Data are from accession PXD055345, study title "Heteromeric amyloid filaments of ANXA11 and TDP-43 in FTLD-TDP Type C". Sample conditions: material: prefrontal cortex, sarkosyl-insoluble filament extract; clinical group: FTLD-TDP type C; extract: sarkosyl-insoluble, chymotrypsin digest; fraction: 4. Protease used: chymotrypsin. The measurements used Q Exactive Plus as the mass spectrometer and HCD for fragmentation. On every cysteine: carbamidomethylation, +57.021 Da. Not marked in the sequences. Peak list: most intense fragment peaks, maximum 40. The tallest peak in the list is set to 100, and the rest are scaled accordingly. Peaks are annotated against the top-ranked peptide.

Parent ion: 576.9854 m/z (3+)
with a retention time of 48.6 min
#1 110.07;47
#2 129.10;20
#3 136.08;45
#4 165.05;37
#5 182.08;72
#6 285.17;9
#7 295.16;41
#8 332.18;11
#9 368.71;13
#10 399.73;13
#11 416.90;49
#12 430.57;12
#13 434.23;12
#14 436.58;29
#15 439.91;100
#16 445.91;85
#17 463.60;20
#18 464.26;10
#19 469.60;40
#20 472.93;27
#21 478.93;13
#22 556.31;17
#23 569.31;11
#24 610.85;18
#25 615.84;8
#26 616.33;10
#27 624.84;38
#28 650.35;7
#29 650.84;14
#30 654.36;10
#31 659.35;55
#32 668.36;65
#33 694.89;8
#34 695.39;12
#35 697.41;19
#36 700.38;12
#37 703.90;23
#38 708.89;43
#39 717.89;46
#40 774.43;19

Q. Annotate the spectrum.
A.
182.08	y1+ +Y
295.16	y2+ +L
285.17	b2+ +QR
569.31	b5+ +LGN
697.41	b6+ +K
399.73	b7++ +T
464.26	b8++ +E
556.31	b10++ +IA
624.84	b11++ +H
668.36	b12++ +S
717.89	b13++ +V
774.43	b14++ +L
615.84	b11-H2O++
616.33	b11-NH3++
659.35	b12-H2O++
708.89	b13-H2O++
110.07	immonium H
136.08	immonium Y

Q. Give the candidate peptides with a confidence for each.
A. QRLGNKTEIAHSVLY (confident, 99%)